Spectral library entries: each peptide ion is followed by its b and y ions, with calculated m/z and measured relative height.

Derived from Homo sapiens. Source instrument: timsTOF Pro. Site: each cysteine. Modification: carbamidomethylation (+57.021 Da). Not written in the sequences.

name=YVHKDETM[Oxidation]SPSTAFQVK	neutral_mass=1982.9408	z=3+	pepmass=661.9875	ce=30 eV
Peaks
246.1812:49 "y2"
263.1390:68 "b2"
374.2398:59 "y3"
400.1979:94 "b3"
437.2087:66 "b7^2"
439.2425:96 "y8^2"
482.7585:94 "y9^2"
510.7264:66 "b8^2"
521.3082:59 "y4"
554.2424:100 "b9^2"
556.2762:65 "y10^2"
592.3453:63 "y5"
602.7688:54 "b10^2"
643.3198:50 "b5"
646.2848:37 "b11^2"
693.3930:60 "y6"
696.8087:70 "b12^2"
732.3272:71 "b13^2"
772.3624:51 "b6"
780.4250:50 "y7"
792.8823:62 "y14^2"
805.8614:52 "b14^2"
861.4118:61 "y15^2"
869.8907:60 "b15^2"
873.4101:33 "b7"
877.4778:72 "y8"
964.5098:63 "y9"
1020.4455:55 "b8"
1107.4775:64 "b9"
1111.5452:37 "y10"

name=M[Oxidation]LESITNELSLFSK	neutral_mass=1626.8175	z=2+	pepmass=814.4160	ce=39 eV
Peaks
261.1267:77 "b2"
381.2133:83 "y3"
390.1693:74 "b3"
477.2014:32 "b4"
494.2973:56 "y4"
581.3293:92 "y5"
590.2854:65 "b5"
691.3331:90 "b6"
694.4134:53 "y6"
823.4560:25 "y7"
934.4186:28 "b8"
937.4989:11 "y8"
1038.5466:100 "y9"
1151.6306:24 "y10"
1238.6627:38 "y11"
1367.7053:17 "y12"
1394.6871:24 "b12"

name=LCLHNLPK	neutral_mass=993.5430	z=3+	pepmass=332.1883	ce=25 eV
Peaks
244.1656:100 "y2"
319.6576:60 "b5^2"
357.2496:39 "y3"
387.2061:53 "b3"
471.2926:34 "y4"
524.2650:22 "b4"
608.3515:6 "y5"
638.3079:24 "b5"

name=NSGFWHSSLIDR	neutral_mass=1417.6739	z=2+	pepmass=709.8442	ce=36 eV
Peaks
259.1037:100 "b3"
403.2299:60 "y3"
406.1721:74 "b4"
516.3140:32 "y4"
592.2514:36 "b5"
603.3461:46 "y5"
690.3781:79 "y6"
729.3104:67 "b6"
827.4370:69 "y7"
1013.5163:79 "y8"
1160.5847:26 "y9"

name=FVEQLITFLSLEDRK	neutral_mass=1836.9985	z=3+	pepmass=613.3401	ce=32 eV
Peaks
247.1441:63 "b2"
303.2139:42 "y2"
374.2034:87 "y6^2"
376.1867:71 "b3"
418.2408:52 "y3"
504.2453:24 "b4"
504.2797:83 "y8^2"
547.2834:36 "y4"
554.8035:80 "y9^2"
611.3455:58 "y10^2"
617.3293:48 "b5"
660.3675:100 "y5"
667.8876:95 "y11^2"
730.4134:44 "b6"
731.9169:78 "y12^2"
747.3995:26 "y6"
796.4381:83 "y13^2"
845.9724:71 "y14^2"
860.4836:81 "y7"
978.5295:12 "b8"
1007.5520:40 "y8"
1091.6135:9 "b9"
1108.5997:89 "y9"
1221.6837:38 "y10"
1420.7722:12 "b12"

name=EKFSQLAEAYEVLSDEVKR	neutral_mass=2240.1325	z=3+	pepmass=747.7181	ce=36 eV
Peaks
423.7376:79 "y7^2"
492.2453:43 "b4"
531.3250:20 "y4"
646.3519:68 "y5"
648.8090:56 "b11^2"
654.8433:60 "y11^2"
719.3646:52 "y12^2"
733.3839:99 "y6"
733.3879:52 "b6"
754.8832:46 "y13^2"
804.4250:27 "b7"
846.4680:60 "y7"
875.4545:51 "y15^2"
933.4677:61 "b8"
945.5364:30 "y8"
992.5048:100 "y17^2"
1004.5048:24 "b9"
1074.5790:11 "y9"
1237.6423:37 "y10"
1437.7220:58 "y12"

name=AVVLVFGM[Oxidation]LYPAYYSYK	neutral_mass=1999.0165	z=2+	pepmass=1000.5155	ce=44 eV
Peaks
270.1812:60 "b3"
383.2653:100 "b4"
482.3337:27 "b5"
560.2715:63 "y4"
629.4021:63 "b6"
686.4236:47 "b7"
723.3348:34 "y5"
794.3719:20 "y6"
833.4590:42 "b8"
891.4247:10 "y7"
946.5430:62 "b9"
1054.4880:47 "y8"
1109.6063:11 "b10"
1167.5721:42 "y9"
1371.6289:24 "y11"

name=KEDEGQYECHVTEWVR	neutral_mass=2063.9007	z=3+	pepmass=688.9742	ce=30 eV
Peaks
373.1718:100 "b3"
460.2667:32 "y3"
463.7458:16 "y7^2"
490.2038:60 "b8^2"
502.2144:7 "b4"
543.7611:49 "y8^2"
559.2358:16 "b5"
589.3093:73 "y4"
608.2824:27 "y9^2"
638.7486:73 "b10^2"
687.2944:45 "b6"
688.2828:30 "b11^2"
689.8141:42 "y10^2"
690.3569:72 "y5"
738.8066:46 "b12^2"
782.3541:62 "y12^2"
789.4254:16 "y6"
846.8754:36 "y13^2"
850.3577:25 "b7"
904.3889:63 "y14^2"
926.4843:37 "y7"
945.9018:72 "b15^2"
968.9102:58 "y15^2"
979.4003:37 "b8"
1086.5149:27 "y8"
1139.4310:30 "b9"
1215.5575:7 "y9"
1276.4899:32 "b10"
1378.6208:35 "y10"

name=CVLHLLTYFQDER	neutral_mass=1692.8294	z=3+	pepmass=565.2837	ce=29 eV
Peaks
304.1616:95 "y2"
510.2493:62 "b4"
547.2471:55 "y4"
623.3334:89 "b5"
661.3304:33 "y10^2"
694.3155:41 "y5"
736.4174:95 "b6"
837.4651:53 "b7"
857.3788:100 "y6"
958.4265:30 "y7"
1071.5105:72 "y8"

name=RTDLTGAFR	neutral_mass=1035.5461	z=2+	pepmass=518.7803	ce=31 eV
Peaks
258.1561:23 "b2"
322.1874:27 "y2"
373.1830:83 "b3"
393.2245:18 "y3"
450.2459:39 "y4"
486.2671:48 "b4"
551.2936:67 "y5"
587.3148:28 "b5"
644.3362:60 "b6"
664.3777:100 "y6"
715.3734:96 "b7"
779.4046:61 "y7"
862.4418:32 "b8"
880.4523:87 "y8"

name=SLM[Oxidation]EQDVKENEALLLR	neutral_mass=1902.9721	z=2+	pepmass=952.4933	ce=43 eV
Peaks
288.2030:32 "y2"
348.1588:75 "b3"
401.2871:45 "y3"
477.2014:68 "b4"
514.3712:45 "y4"
585.4083:42 "y5"
605.2599:58 "b5"
714.4509:61 "y6"
720.2869:100 "b6"
819.3553:63 "b7"
828.4938:41 "y7"
957.5364:60 "y8"
1076.4928:38 "b9"
1085.6313:61 "y9"
1184.6997:40 "y10"
1190.5358:23 "b10"
1299.7267:64 "y11"
1503.6996:16 "b13"